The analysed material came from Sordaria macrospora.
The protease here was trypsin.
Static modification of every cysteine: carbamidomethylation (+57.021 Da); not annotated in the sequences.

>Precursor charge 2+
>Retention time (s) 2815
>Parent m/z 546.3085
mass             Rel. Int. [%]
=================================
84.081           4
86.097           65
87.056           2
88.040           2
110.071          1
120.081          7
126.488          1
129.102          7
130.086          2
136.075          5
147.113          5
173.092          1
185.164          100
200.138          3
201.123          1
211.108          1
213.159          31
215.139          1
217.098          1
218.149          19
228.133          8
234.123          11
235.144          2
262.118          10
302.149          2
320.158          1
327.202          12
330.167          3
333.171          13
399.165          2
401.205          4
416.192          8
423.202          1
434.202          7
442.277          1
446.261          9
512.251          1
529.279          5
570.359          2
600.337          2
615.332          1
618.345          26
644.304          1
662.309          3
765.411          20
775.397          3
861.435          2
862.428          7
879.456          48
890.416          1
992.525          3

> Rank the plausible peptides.
VINFATIDAK
Certainty: secure, 99%

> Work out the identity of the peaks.
147.113 [y1], 218.149 [y2], 446.261 [y4], 618.345 [y6], 765.411 [y7], 879.456 [y8], 213.159 [b2], 327.202 [b3], 129.102 [y1-H2O], 130.086 [y1-NH3], 200.138 [y2-H2O], 201.123 [y2-NH3], 600.337 [y6-H2O], 862.428 [y8-NH3], 185.164 [a2], 173.092 [internal-AT], 215.139 [internal-TI], 228.133 [internal-IN], 234.123 [internal-NF-CO], 262.118 [internal-NF], 302.149 [internal-FAT-H2O], 320.158 [internal-FAT], 330.167 [internal-TID], 434.202 [internal-NFAT], 84.081 [immonium K-NH3], 86.097 [immonium L/I], 87.056 [immonium N], 88.040 [immonium D], 120.081 [immonium F]

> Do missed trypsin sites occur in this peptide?
None.